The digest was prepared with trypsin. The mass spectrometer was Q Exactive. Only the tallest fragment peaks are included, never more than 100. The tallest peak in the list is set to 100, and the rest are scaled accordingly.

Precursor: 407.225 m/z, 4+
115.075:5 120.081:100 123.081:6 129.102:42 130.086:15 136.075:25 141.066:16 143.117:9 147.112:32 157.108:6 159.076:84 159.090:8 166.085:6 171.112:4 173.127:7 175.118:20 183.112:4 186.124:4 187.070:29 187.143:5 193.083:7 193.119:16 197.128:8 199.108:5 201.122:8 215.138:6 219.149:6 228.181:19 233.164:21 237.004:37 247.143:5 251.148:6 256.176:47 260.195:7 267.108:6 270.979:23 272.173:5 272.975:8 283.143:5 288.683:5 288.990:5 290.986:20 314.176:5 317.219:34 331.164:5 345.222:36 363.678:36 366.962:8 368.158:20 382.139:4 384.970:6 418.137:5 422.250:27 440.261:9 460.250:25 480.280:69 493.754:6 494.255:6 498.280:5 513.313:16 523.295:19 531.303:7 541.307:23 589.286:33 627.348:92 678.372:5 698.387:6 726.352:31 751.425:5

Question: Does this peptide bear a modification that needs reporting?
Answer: Yes, the following: deamidation on N11.

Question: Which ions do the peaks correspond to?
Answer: 175.118 -> y1, 345.222 -> y3, 460.250 -> y4, 589.286 -> y5, 726.352 -> y6, 363.678 -> y6++, 493.754 -> y8++, 256.176 -> b2, 440.261 -> b4, 541.307 -> b5, 157.108 -> y1-H2O, 120.081 -> b2-NH3++, 422.250 -> b4-H2O, 523.295 -> b5-H2O, 228.181 -> a2, 513.313 -> a5, 494.255 -> y8++ M+1

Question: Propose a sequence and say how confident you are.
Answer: RVPSTVFIHEN[Deamidated]GIR
Chance of being right: 99%

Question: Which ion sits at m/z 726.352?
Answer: That peak, m/z 726.352, is y6: the last 6 residues (HENGIR), charge 1+.